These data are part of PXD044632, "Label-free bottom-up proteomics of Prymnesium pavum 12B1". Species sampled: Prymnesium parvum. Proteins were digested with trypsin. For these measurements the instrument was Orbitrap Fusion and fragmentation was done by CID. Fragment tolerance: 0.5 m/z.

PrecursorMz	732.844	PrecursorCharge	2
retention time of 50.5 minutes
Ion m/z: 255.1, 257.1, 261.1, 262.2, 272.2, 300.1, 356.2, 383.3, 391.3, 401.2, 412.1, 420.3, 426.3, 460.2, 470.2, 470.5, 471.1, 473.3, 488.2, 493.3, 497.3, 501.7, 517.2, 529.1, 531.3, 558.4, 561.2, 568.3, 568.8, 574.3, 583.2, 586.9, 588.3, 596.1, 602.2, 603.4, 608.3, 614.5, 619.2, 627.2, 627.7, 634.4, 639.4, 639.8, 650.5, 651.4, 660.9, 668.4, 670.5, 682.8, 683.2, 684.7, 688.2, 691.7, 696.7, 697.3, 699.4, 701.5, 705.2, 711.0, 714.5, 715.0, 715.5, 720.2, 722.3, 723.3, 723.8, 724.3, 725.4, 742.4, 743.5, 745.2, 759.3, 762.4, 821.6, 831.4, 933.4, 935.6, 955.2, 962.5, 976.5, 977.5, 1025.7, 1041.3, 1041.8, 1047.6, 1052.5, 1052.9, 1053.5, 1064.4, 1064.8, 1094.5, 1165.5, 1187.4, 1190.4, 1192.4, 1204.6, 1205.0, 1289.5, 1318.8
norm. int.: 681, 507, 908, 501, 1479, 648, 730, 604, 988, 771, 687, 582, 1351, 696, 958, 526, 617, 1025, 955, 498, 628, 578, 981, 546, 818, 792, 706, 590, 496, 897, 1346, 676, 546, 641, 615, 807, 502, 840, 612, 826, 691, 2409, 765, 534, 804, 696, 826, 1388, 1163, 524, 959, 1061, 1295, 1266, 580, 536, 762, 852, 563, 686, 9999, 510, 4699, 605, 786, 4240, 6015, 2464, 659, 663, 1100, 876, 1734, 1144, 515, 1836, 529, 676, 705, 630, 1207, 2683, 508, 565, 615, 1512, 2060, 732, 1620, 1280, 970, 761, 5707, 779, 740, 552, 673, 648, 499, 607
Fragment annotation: y2-H2O 257.1; a2 272.2; b2 300.1; b3-H2O 383.3; b3 401.2; b4-H2O 470.2; b4 488.2; y5 517.2; y11(2+) 583.2; b6-H2O 688.2; precursor-H2O(2+) 723.8; y7-NH3 742.4; y7 759.3; y9 977.5; y10 1064.4; y11 1165.5; b11 1190.4
ID: WLTSSMNQGGQQK, 99%
Theoretical neutral mass: 1463.6827 Da
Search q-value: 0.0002
Protein match: GST N-terminal domain-containing protein (AB1Y20_012529, A0AB34IIS0)
Organism: Prymnesium parvum